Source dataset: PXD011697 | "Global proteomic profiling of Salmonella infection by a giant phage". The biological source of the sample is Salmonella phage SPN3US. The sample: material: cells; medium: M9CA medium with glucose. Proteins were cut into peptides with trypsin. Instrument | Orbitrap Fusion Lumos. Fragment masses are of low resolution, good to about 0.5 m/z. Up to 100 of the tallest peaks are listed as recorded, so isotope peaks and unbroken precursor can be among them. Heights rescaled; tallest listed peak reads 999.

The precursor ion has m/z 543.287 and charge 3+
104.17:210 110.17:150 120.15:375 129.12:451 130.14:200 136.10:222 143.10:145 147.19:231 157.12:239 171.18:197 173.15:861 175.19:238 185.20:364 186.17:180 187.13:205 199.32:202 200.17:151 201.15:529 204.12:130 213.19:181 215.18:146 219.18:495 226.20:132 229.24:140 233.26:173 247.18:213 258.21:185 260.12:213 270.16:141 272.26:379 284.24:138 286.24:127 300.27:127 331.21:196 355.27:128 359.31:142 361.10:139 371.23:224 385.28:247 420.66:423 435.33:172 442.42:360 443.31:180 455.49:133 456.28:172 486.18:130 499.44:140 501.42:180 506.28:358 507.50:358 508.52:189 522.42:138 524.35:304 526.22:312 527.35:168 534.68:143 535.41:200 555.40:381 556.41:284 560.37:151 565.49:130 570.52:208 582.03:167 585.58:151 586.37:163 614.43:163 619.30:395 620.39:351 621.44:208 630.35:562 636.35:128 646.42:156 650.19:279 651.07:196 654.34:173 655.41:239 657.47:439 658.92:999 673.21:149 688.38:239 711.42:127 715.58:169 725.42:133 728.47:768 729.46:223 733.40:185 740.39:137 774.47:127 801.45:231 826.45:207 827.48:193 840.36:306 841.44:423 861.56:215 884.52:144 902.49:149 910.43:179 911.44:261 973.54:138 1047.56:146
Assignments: 175.19 y1 +R, 435.33 y3 +LM[Oxidation], 506.28 y4 +A, 619.30 y5 +L, 715.58 y13^2, 300.27 b3 +TPT, 654.34 b6 +PQE, 711.42 b7 +G, 420.66 b8^2 +Q, 910.43 b9 +A, 157.12 y1-18, 171.18 a2, 272.26 a3
Likeliest peptide: TPTPQEGQAVLALM[Oxidation]R (90%)
Calculated monoisotopic mass: 1626.8399 Da; Explained intensity: 13%; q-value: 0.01; Protein: Uncharacterized protein (SPN3US_0098, G5DEJ1); Observed mass: 1626.839 Da; Order not shown by the fragments: T1-P2, P4-E6, L13-M14